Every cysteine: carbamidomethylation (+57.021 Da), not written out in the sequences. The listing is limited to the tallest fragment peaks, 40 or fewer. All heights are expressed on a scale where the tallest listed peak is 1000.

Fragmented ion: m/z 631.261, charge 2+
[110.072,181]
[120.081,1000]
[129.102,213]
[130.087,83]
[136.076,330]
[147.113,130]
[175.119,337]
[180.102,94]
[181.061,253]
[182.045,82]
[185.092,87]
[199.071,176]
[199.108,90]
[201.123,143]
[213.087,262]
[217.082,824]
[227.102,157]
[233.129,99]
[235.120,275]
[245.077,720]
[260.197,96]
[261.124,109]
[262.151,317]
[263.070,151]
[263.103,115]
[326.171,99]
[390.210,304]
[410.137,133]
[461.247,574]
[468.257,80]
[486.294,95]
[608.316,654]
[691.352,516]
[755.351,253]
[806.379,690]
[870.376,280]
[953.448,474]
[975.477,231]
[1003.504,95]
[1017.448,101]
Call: DEFDM(ox)FAQSR [99%]
Modified residues: oxidation on M5
Elemental formula: C53H76N14O20S
Explained intensity: 68%
Neutral mass: 1260.507 Da
Fragment matches: {"imm(F)": 120.081, "a2": 217.082, "b2": 245.077, "y7-CH4SO": 806.379, "y5": 608.316, "y4": 461.247, "y6-CH4SO": 691.352, "y8-CH4SO": 953.448, "y1": 175.119, "y2": 262.151, "y3": 390.210, "y7": 870.376, "y6": 755.351, "int. DM(ox)": 263.070, "int. FDM(ox)": 410.137, "int. FD": 263.103, "y8": 1017.448}

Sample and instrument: Species in the dataset: Spodoptera frugiperda and Trichoplusia ni. The sample: strain: Sf21; material: cells; extract: tryptic peptides, high pH reversed-phase prefractionated; method: MaxQuant Andromeda peak list, HCD FTMS. Proteolysis: trypsin. These are deconvoluted peaks, so an ion of higher charge, the precursor included, can appear at its 1+ m/z.